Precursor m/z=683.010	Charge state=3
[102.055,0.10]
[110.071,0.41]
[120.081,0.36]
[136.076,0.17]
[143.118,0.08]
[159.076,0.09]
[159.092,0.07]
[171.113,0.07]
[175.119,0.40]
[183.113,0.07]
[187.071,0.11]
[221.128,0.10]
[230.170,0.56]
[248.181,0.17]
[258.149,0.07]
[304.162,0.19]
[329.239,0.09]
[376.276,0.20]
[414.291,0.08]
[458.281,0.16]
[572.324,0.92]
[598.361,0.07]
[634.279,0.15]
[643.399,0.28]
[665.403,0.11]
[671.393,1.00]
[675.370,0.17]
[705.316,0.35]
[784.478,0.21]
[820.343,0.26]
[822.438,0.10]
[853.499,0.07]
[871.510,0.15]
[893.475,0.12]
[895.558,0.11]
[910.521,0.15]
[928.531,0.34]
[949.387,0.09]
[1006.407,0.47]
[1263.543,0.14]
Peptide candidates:
  [+229.1629]-VENVLSGLGEDASNEER - 99%
PTMs: a TMT 6/10/11-plex tag on the N-terminus; Elemental formula: C81[13C]4H140N23[15N]O34; Calculated mass: 2046.0068 Da; Explained intensity: 73%; Cleavages seen: 14 of 16; Protein match: Protein Shroom3 (SHROOM3, Q8TF72); Location: 1858-1874; Observed mass: 2046.008 Da
Assignments: 102.055 [E immonium]; 143.118 [internal GL-CO]; 159.076 [internal AS]; 171.113 [internal GL]; 175.119 [y1]; 187.071 [internal GE]; 230.170 [intact tag]; 304.162 [y2]; 329.239 [b1]; 458.281 [b2]; 572.324 [b3]; 634.279 [y5]; 643.399 [a4]; 671.393 [b4]; 705.316 [y6]; 784.478 [b5]; 820.343 [y7]; 853.499 [b6-H2O]; 871.510 [b6]; 910.521 [b7-H2O]; 928.531 [b7]; 949.387 [y8]; 1006.407 [y9]; 1263.543 [y12]

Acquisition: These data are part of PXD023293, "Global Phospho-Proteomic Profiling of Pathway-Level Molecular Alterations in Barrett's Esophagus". The sample was obtained from Homo sapiens. Sample conditions: material: esophageal biopsy; multiplexed: Barrett's esophagus, paired adjacent normal and non-Barrett's control biopsies. Digestion: trypsin. Measured on Q Exactive HF-X. Processing: isotope clusters collapsed and converted to charge 1; other peaks left as measured.